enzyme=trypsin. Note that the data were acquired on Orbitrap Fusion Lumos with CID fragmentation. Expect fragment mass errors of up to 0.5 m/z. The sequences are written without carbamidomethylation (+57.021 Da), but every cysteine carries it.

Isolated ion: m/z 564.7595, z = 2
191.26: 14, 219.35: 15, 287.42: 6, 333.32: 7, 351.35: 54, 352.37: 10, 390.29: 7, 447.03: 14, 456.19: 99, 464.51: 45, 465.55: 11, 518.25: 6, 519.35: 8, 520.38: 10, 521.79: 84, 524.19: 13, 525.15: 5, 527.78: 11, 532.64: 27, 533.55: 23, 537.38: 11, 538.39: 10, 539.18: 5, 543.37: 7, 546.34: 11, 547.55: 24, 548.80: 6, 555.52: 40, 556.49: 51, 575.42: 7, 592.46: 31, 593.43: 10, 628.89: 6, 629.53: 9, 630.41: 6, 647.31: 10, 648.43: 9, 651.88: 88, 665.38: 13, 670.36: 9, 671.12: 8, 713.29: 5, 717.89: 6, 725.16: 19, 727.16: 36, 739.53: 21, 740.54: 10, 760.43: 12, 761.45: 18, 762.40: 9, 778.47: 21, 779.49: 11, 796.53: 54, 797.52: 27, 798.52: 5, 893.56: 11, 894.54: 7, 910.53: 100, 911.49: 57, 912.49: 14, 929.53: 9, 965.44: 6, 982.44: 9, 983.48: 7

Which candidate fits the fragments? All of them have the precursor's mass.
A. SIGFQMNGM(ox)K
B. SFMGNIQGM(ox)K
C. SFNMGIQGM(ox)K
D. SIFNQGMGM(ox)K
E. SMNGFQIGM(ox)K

E, sequence SMNGFQIGM(ox)K. Matched fragment ions of the b and y series: 6 for A, 6 for B, 7 for C, 6 for D and 14 for E.

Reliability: 0.99
Fragment matches:
m/z 351.35: y3
m/z 464.51: y4
m/z 592.46: y5
m/z 739.53: y6
m/z 796.53: y7
m/z 910.53: y8
m/z 456.19: y8²⁺
m/z 219.35: b2
m/z 390.29: b4
m/z 537.38: b5
m/z 665.38: b6
m/z 778.47: b7
m/z 982.44: b9
m/z 575.42: y5-NH3
m/z 893.56: y8-NH3
m/z 519.35: b5-H2O
m/z 520.38: b5-NH3
m/z 647.31: b6-H2O
m/z 760.43: b7-H2O
m/z 761.45: b7-NH3
m/z 965.44: b9-NH3
m/z 191.26: a2
m/z 555.52: p-H2O²⁺
m/z 352.37: y3 iso1
m/z 465.55: y4 iso1
m/z 593.43: y5 iso1
m/z 740.54: y6 iso1
m/z 762.40: b7-NH3 iso1
m/z 797.52: y7 iso1
m/z 894.54: y8-NH3 iso1
m/z 911.49: y8 iso1
m/z 983.48: b9 iso1